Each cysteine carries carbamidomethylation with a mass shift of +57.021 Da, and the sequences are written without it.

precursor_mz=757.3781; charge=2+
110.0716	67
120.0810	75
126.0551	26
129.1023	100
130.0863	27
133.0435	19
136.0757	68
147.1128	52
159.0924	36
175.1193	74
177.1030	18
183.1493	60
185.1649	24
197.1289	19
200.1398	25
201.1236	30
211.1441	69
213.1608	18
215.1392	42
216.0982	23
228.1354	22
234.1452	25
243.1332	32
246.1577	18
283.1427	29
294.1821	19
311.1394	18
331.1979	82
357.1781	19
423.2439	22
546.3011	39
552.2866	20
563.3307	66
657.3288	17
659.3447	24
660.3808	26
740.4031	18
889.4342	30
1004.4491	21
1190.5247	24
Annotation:
m/z 147.1128: y1 +K
m/z 234.1452: y2 +S
m/z 331.1979: y3 +P
m/z 1004.4491: y9
m/z 1190.5247: y10 +W
m/z 211.1441: b2 +LP
m/z 129.1023: y1-H2O
m/z 130.0863: y1-NH3
m/z 183.1493: a2
m/z 133.0435: immonium C(cam)
m/z 159.0924: immonium W
Call: LPLWQQACADPSK - 0.99
Elemental formula: C67H104N18O20S
Calculated monoisotopic mass: 1512.7395 Da
Mass error: +1.4 ppm
Share of listed intensity explained: 36%
Bonds covered: 6 of 12
Protein's organism: Homo sapiens
Precursor neutral mass: 1512.742 Da
Stretches of unproven order: L1-P2, Q5-D10

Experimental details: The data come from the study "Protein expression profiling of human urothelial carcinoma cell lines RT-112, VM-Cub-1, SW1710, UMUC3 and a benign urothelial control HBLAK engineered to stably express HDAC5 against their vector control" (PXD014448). Biological source: Homo sapiens. Conditions of this sample: strain: RT-112; material: cultured cells; genotype: HDAC5 overexpression (lentiviral); health: urothelial carcinoma; medium: DMEM GlutaMAX with 10% fetal calf serum. The proteins had been digested by trypsin. Spectra were acquired by HCD fragmentation; the instrument was Q Exactive.